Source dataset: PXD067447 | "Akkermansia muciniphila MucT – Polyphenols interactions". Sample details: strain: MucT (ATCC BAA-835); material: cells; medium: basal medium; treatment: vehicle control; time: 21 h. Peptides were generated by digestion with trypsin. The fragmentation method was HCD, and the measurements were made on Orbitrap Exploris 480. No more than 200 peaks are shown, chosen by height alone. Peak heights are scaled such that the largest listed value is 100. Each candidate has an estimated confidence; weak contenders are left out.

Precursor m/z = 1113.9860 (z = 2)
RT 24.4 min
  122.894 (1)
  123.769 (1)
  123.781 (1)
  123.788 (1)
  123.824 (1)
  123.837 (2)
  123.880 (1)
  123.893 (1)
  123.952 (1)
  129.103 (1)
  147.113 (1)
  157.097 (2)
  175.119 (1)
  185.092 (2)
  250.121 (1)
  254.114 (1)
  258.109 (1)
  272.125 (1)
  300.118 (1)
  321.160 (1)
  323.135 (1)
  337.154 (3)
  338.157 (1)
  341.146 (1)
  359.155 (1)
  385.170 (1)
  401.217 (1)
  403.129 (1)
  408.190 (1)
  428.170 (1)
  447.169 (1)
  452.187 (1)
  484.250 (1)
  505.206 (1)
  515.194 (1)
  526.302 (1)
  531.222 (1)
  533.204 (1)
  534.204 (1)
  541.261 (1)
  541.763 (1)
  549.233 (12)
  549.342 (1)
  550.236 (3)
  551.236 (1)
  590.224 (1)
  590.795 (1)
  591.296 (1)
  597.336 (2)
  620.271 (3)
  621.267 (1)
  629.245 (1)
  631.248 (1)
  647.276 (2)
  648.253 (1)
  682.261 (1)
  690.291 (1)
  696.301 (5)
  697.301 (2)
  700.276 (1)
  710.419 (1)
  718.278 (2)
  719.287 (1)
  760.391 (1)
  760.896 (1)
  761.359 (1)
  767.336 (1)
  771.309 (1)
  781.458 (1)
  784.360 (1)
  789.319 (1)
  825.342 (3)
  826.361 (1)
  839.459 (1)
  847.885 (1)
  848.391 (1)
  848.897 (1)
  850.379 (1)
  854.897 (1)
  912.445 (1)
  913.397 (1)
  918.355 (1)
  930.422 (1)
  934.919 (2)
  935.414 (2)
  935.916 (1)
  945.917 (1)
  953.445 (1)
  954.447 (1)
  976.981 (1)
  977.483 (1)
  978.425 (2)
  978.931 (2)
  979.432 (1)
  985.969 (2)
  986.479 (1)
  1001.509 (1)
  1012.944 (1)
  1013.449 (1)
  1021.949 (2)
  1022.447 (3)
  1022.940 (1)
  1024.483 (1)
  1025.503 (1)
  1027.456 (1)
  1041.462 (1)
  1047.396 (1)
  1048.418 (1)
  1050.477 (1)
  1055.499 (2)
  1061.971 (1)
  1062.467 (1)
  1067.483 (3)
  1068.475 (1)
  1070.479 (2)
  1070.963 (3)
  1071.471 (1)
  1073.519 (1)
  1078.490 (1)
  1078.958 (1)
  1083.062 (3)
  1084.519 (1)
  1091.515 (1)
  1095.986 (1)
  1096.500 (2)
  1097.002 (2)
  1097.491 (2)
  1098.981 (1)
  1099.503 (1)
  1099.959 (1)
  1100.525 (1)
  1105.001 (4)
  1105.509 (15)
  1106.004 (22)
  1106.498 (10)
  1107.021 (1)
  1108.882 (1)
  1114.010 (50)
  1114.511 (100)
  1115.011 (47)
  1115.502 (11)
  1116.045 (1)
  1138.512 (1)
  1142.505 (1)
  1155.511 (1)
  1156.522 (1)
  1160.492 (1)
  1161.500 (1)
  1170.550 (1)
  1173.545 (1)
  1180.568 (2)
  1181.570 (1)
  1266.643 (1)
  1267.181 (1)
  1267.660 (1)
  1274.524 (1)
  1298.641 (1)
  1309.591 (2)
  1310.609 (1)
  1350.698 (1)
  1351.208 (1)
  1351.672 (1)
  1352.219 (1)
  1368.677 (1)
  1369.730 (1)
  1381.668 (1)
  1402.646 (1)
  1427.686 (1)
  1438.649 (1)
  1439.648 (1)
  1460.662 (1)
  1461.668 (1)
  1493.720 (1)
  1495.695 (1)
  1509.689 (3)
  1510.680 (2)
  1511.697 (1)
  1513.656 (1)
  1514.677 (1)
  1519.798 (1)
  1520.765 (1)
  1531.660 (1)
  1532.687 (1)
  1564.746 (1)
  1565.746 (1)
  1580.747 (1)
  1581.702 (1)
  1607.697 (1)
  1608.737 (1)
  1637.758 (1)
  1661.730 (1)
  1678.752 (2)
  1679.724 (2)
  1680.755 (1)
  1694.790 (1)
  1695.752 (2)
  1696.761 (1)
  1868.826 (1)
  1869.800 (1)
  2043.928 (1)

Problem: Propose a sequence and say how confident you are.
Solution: SPSSC[+71.0371]GGAAEEINKEFPDSCK (probable)

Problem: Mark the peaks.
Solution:
129.103	y1-H2O
147.113	y1
157.097	a2
185.092	b2
250.121	y2
254.114	b3-H2O
272.125	b3
300.118	int. PDS
337.154	y3
338.157	y3 13C
341.146	b4-H2O
359.155	b4
403.129	int. PDSC
452.187	y4
505.206	a5
515.194	b5-H2O
531.222	y5-H2O
533.204	b5
534.204	b5 13C
549.233	y5
550.236	y5 13C
551.236	y5 13C2
590.224	b6
590.795	y10 2+
591.296	y10 2+ 13C
629.245	b7-H2O
690.291	a8
696.301	y6
697.301	y6 13C
700.276	b8-H2O
718.278	b8
719.287	b8 13C
771.309	b9-H2O
789.319	b9
825.342	y7
847.885	y16 2+
848.391	y16 2+ 13C
848.897	y16 2+ 13C2
918.355	b10
934.919	y17 2+
935.414	y17 2+ 13C
935.916	y17 2+ 13C2
945.917	b18 2+
953.445	y8
954.447	y8 13C
978.425	y18 2+
978.931	y18 2+ 13C
979.432	y18 2+ 13C2
1012.944	y19-H2O 2+
1013.449	y19-H2O 2+ 13C
1021.949	y19 2+
1022.447	y19 2+ 13C
1022.940	y19 2+ 13C2
1047.396	b11
1050.477	y9-NH3
1061.971	y20-NH3 2+
1062.467	y20-NH3 2+ 13C
1067.483	y9
1070.479	y20 2+
1105.001	precursor-H2O 2+
1160.492	b12
1161.500	b12 13C
1180.568	y10
1181.570	y10 13C
1274.524	b13
1309.591	y11
1402.646	b14
1438.649	y12
1439.648	y12 13C
1509.689	y13
1510.680	y13 13C
1513.656	b15-H2O
1531.660	b15
1580.747	y14
1637.758	y15
1661.730	b16-NH3
1678.752	b16
1694.790	y16
1868.826	y17

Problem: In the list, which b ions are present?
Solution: b2, b3, b4, b5, b6, b8, b9, b10, b11, b12, b13, b14, b15, b16 and b18.

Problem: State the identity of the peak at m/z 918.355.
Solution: It is b10 at m/z 918.355: the first 10 residues (SPSSCGGAAE), charge 1+.